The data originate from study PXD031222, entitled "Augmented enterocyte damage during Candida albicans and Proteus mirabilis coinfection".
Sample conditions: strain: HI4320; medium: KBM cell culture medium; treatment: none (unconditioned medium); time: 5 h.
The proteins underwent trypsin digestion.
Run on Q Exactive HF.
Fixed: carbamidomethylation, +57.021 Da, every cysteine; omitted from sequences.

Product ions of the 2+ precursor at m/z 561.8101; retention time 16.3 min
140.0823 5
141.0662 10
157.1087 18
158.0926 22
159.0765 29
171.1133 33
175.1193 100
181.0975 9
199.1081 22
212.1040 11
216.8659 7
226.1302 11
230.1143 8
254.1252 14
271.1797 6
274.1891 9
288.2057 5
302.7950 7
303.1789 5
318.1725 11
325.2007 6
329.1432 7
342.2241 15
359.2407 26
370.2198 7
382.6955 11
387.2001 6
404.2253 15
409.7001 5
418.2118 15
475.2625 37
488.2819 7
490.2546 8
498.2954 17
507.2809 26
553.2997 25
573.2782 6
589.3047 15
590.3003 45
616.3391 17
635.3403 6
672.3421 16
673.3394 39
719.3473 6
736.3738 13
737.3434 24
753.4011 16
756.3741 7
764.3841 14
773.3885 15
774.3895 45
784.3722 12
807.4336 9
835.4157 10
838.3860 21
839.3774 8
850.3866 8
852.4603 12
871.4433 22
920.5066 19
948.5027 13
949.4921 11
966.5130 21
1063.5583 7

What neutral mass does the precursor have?
That works out to 1121.606 Da: (m/z − 1.00728) × 2.

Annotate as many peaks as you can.
157.1087  y1-H2O
158.0926  y1-NH3
175.1193  y1
254.1252  b2-NH3
271.1797  y2-NH3
288.2057  y2
318.1725  b5 2+
329.1432  internal-QEA
342.2241  a3
359.2407  y3
370.2198  b3
382.6955  b6 2+
409.7001  b7-NH3 2+
418.2118  b7 2+
488.2819  y4
490.2546  b4-NH3
507.2809  b4
553.2997  precursor-NH3 2+
616.3391  y5
635.3403  b5
736.3738  y6-NH3
753.4011  y6
764.3841  b6
835.4157  b7
852.4603  y7
920.5066  a8
948.5027  b8
949.4921  y8-NH3
966.5130  y8

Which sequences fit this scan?
RNVHQEALR (firm)

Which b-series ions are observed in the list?
b3, b4, b5, b6, b7 and b8.